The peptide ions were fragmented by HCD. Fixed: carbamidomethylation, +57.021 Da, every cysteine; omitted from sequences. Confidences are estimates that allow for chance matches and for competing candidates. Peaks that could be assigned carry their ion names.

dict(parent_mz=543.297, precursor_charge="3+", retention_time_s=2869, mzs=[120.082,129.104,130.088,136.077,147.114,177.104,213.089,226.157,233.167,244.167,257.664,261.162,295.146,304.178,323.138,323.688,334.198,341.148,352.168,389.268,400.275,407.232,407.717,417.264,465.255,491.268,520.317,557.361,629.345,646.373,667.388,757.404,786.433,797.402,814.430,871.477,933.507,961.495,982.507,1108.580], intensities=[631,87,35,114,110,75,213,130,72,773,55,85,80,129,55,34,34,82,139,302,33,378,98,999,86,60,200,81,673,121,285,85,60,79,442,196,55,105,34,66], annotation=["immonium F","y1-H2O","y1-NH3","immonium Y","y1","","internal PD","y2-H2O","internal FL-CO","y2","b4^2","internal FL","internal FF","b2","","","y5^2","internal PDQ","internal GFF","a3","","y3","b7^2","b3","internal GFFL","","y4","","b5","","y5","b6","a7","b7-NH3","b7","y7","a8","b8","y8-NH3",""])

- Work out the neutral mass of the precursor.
  Mass (neutral) 1626.869 Da, computed as (m/z − 1.00728) × 3.

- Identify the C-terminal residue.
  Lysine, written K.

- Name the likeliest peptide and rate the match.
  RFLPDQGFFLYPK, probability 99%

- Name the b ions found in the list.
  b2, b3, b4, b5, b6, b7 and b8.

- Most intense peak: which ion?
  m/z 417.264 represents b3, namely the first 3 residues (RFL), charge 1+.

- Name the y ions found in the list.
  y1, y2, y3, y4, y5 and y7.

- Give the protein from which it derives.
  Growth/differentiation factor 3 (GDF3, Q9NR23), residues 84 to 96.